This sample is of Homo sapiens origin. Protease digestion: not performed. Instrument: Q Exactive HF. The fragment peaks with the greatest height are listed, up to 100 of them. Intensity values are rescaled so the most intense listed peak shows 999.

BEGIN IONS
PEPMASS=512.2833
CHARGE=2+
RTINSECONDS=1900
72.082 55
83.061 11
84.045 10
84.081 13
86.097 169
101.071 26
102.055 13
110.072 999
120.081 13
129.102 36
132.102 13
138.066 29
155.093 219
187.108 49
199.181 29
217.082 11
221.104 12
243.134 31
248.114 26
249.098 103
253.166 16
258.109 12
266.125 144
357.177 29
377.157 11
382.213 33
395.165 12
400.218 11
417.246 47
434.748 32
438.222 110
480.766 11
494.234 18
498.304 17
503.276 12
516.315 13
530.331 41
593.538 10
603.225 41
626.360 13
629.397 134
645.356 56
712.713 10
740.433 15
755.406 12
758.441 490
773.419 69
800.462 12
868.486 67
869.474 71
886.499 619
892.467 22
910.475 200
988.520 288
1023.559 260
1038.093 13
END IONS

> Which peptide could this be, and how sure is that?
HQEVLREI
Match probability: 99%

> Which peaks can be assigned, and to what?
72.08 = immonium V, 84.05 = immonium E-H2O, 86.10 = immonium L/I, 101.07 = immonium Q, 102.06 = immonium E, 110.07 = immonium H, 132.10 = y1, 243.13 = y2-H2O, 248.11 = b2-H2O, 249.10 = b2-NH3, 258.11 = int(QE), 266.13 = b2, 357.18 = int(QEV), 377.16 = b3-H2O, 382.21 = b6^2+, 395.17 = b3, 400.22 = y3-NH3, 417.25 = y3, 434.75 = y7-H2O^2+, 438.22 = b7-NH3^2+, 494.23 = b4, 498.30 = int(EVLR), 503.28 = parent-H2O^2+, 530.33 = y4, 629.40 = y5, 740.43 = y6-H2O, 758.44 = y6, 868.49 = y7-H2O, 869.47 = y7-NH3, 886.50 = y7, 892.47 = b7, 1023.56 = parent